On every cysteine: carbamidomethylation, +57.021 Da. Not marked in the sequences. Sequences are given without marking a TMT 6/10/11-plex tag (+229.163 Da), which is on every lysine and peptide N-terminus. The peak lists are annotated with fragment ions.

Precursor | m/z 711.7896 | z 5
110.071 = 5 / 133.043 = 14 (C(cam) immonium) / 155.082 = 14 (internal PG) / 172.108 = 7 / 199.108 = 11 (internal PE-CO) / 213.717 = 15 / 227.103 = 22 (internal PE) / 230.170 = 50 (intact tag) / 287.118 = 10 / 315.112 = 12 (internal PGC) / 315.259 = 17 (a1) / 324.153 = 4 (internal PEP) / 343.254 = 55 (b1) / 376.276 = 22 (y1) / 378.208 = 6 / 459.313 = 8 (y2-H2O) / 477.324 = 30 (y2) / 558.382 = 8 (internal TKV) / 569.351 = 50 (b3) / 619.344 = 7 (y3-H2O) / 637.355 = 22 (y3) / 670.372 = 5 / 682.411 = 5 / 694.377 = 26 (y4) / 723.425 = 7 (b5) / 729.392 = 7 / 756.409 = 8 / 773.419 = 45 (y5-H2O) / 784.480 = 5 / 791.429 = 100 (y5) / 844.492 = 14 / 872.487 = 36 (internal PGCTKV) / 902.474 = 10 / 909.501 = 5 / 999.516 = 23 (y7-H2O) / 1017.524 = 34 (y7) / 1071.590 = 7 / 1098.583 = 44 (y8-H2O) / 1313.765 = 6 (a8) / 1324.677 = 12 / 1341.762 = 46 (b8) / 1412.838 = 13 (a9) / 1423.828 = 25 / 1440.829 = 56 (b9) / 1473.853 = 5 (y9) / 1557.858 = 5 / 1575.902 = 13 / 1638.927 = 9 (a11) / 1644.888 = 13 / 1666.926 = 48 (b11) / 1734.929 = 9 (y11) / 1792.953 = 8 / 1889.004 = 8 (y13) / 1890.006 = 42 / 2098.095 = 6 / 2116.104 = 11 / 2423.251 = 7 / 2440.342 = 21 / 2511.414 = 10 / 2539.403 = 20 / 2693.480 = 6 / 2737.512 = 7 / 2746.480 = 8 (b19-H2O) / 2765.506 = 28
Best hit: IPEPGCTKVPEPGCTKVPEPGCTK
ID confidence: 0.99
PTMs: only the fixed ones; Elemental formula: C144[13C]16H264N34[15N]4O45S3; Calculated monoisotopic mass: 3553.9118 Da; Mass error: -0.1 ppm; Explained intensity: 72%; Protein match: Small proline-rich protein 3 (SPRR3, Q9UBC9); Residues: 53-76; Taxon: Homo sapiens

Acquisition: Organism of origin: Homo sapiens. The sample: material: esophageal biopsy; multiplexed: Barrett's esophagus, paired adjacent normal and non-Barrett's control biopsies. The protein sample was treated with trypsin for digestion. The instrument was Q Exactive HF-X. Processing: isotope clusters collapsed and converted to charge 1; other peaks left as measured.